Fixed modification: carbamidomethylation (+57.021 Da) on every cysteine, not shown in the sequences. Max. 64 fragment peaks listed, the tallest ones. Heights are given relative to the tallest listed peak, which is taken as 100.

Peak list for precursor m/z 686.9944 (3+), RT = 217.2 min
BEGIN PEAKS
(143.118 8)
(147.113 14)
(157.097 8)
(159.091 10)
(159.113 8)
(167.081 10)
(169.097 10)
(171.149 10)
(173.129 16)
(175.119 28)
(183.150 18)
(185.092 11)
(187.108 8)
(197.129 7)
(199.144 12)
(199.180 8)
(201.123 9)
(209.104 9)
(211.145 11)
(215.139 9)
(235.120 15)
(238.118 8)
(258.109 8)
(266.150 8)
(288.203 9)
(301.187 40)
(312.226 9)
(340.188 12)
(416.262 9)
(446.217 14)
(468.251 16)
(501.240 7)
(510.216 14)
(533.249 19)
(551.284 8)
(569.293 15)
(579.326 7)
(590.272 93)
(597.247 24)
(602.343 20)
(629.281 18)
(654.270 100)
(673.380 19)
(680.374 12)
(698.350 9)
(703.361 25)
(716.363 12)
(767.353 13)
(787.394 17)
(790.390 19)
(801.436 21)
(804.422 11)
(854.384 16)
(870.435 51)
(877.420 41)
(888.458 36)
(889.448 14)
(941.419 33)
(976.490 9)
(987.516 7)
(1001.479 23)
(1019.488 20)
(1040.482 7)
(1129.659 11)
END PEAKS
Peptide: PLEQTFATMVSSLGSGMM[+15.9949]R (0.50); else PLEQTFATMVSSLGSGM[+15.9949]MR (0.45)
Organism: Homo sapiens; Observed mass: 2057.961 Da
Assignments, taking the likeliest candidate:
y1 175.119
y4 510.216
y5 597.247
y6 654.270
y7 767.353
y8 854.384
y9 941.419
y10 1040.482
b2 211.145
b3 340.188
b4 468.251
b5 569.293
b6 716.363
b7 787.394
b8 888.458
b9 1019.488
y4-CH4SO 446.217
y5-CH4SO 533.249
y6-CH4SO 590.272
y7-CH4SO 703.361
y8-CH4SO 790.390
y9-CH4SO 877.420
y10-CH4SO 976.490
b5-H2O 551.284
b6-H2O 698.350
b8-H2O 870.435
b9-H2O 1001.479
a2 183.150
int(VS-CO) 159.113
int(VS-H2O) 169.097
int(SL-CO) 173.129
int(VS) 187.108
int(SL) 201.123
int(EQ) 258.109

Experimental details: Organism: Homo sapiens. Experimental condition: material: cell line; strain: OVSAHO. The peptides come from proteins digested with trypsin. Which fragmentation method? HCD.